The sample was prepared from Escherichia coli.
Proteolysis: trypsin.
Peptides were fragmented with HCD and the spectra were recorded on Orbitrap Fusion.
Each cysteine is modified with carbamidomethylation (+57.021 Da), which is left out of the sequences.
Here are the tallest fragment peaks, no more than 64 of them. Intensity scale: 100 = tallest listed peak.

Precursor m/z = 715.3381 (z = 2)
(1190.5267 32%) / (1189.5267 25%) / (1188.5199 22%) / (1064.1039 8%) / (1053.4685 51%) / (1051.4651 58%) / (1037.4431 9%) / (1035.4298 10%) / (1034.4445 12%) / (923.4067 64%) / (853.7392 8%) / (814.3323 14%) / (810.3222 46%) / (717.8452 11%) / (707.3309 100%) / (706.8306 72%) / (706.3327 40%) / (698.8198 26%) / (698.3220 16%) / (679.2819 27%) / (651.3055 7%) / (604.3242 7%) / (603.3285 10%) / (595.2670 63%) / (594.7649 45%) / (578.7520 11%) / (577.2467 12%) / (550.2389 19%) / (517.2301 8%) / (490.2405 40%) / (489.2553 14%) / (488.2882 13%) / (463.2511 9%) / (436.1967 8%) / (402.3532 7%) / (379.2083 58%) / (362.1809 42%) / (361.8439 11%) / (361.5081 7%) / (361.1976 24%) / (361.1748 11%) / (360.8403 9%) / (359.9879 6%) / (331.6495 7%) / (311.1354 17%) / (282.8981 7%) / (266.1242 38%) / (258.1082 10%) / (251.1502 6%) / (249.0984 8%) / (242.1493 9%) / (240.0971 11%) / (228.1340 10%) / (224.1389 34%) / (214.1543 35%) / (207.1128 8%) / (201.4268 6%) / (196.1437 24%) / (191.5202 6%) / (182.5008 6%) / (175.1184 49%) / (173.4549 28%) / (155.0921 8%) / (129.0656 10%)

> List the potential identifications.
* QIHQLMENCTR, 0.99

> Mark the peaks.
  175.1184 y1+
  214.1543 a2+
  224.1389 b2-H2O+
  242.1493 b2+
  251.1502 int IH
  266.1242 int HQ
  361.1976 b3-H2O+
  362.1809 b3-NH3+
  379.2083 b3+
  436.1967 y3+
  489.2553 b4-H2O+
  490.2405 b4-NH3+
  517.2301 y8-H2O++
  550.2389 y4+
  594.7649 y9++
  595.2670 y9++ isotope
  603.3285 b5-NH3+
  651.3055 y10++
  679.2819 y5+
  706.3327 precursor-H2O++
  810.3222 y6+
  923.4067 y7+
  1034.4445 y8-NH3+
  1051.4651 y8+
  1188.5199 y9+
  1189.5267 y9+ isotope
  1190.5267 y9+ 2nd isotope

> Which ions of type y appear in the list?
y1, y3, y4, y5, y6, y7, y8, y9 and y10.

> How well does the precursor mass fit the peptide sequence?
Calculated m/z: 715.3374; error: +1.0 ppm.